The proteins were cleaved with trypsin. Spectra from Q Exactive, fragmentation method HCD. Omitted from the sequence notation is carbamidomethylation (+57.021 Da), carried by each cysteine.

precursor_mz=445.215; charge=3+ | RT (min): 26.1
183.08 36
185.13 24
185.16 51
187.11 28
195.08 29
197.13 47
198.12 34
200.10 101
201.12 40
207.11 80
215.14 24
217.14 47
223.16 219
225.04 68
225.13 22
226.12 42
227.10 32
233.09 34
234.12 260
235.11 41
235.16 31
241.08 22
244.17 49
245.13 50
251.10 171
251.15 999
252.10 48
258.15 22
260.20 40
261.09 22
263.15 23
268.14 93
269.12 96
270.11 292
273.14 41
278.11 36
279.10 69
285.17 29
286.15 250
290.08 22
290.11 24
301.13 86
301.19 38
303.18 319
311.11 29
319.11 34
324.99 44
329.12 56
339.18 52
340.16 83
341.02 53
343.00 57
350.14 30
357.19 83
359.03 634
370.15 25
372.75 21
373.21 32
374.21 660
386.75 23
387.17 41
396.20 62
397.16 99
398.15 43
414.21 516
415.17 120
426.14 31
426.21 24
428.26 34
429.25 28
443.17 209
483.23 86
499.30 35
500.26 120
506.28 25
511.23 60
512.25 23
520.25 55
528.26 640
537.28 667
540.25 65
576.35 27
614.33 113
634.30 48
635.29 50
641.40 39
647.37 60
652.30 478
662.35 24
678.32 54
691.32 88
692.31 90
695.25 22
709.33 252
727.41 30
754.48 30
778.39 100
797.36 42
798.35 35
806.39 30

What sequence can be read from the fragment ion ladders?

Precursor (3+) at m/z 445.215: neutral mass 1332.623 Da.

y ladder, read from the C-terminal end, beginning with water plus a proton (19.018):
y2 303.18: +284.16 = a gap that may be Q + R (this step gives no order)
y3 374.21: +71.03 = A
y4 537.28: +163.07 = Y
y5 652.30: +115.02 = D
y6 709.33: +57.03 = G
Intact peptide (MH+) less the final y ion: 624.30 = residues left unassigned

The b series goes from the N-terminus, and its starting value is a proton (1.007):
b2 251.15: +250.14 = a gap that may be H + L/I (this step gives no order)
b3 414.21: +163.06 = Y
b4 528.26: +114.05 = N
b? 797.36: +269.10 = residues left unassigned

The complement of y 709.33 lies 97.05 from b 528.26: P

Partial sequence: [gap 250.14]YNPGDYA[gap 284.16].

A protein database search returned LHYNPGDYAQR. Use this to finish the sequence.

Gap 250.14 -> LH (250.143)
Gap 284.16 -> QR (284.160)
The peptide's calculated mass is 1332.621 Da.

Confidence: 0.99
Annotation: 200.10 is internal-AQ | 207.11 is internal-YA-CO | 223.16 is a2 | 235.11 is internal-YA | 251.10 is internal-DY-CO | 251.15 is b2 | 269.12 is internal-NPG | 270.11 is internal-PGD | 273.14 is internal-HY-CO | 278.11 is internal-YN | 279.10 is internal-DY | 285.17 is y2-H2O | 286.15 is y2-NH3 | 301.13 is internal-HY | 303.18 is y2 | 350.14 is internal-DYA | 357.19 is y3-NH3 | 374.21 is y3 | 396.20 is b3-H2O | 414.21 is b3 | 415.17 is internal-HYN | 500.26 is a4 | 511.23 is b4-NH3 | 520.25 is y4-NH3 | 528.26 is b4 | 537.28 is y4 | 634.30 is y5-H2O | 652.30 is y5 | 709.33 is y6 | 797.36 is b7